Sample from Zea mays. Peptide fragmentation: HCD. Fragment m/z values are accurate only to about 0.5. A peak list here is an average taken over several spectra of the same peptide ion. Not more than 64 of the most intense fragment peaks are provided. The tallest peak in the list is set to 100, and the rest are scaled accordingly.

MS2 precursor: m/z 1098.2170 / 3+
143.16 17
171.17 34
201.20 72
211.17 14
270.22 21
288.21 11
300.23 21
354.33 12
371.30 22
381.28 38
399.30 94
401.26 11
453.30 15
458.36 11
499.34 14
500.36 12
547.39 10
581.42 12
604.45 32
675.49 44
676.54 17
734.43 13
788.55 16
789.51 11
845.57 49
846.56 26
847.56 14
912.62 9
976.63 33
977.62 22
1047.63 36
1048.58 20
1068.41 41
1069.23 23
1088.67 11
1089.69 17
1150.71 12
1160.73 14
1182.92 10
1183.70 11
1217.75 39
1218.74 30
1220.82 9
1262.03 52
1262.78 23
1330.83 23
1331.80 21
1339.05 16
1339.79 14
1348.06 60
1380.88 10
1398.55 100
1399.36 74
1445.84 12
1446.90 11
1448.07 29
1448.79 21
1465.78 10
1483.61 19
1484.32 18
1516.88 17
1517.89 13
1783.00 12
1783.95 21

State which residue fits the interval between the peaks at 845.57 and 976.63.
With a residue mass of 131.04, methionine (M) matches the gap of 131.06.

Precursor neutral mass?
From (m/z − 1.00728) × 3 we get 3291.629 Da.

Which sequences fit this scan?
EVVAVTGDGTNDAPALHEADIGLAMGIAGTEVAK
Estimated probability: 0.99

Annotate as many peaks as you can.
1398.55 (y(29)²⁺), 399.30 (b(4)), 201.20 (a(2)), 1348.06 (y(28)²⁺), 1262.03 (y(26)²⁺), 845.57 (y(9)), 675.49 (y(7)), 1068.41 (y(22)²⁺), 1217.75 (y(13)), 381.28 (b(4)-H2O), 1047.63 (y(11)), 976.63 (y(10)), 604.45 (y(6)), 1218.74 (y(13) isotope), 1448.07 (y(30)²⁺), 846.56 (y(9) isotope), 1330.83 (y(14)), 371.30 (a(4)), 977.62 (y(10) isotope), 1331.80 (y(14) isotope), 1048.58 (y(11) isotope), 1483.61 (y(31)²⁺), 1516.88 (y(16)), 676.54 (y(7) isotope), 788.55 (y(8)), 211.17 (b(2)-H2O), 1160.73 (y(12)), 1517.89 (y(16) isotope), 1783.00 (y(18)), 581.42 (b(6)-H2O), 1445.84 (y(15)), 1446.90 (y(15) isotope), 1182.92 (y(24)²⁺), 547.39 (y(5))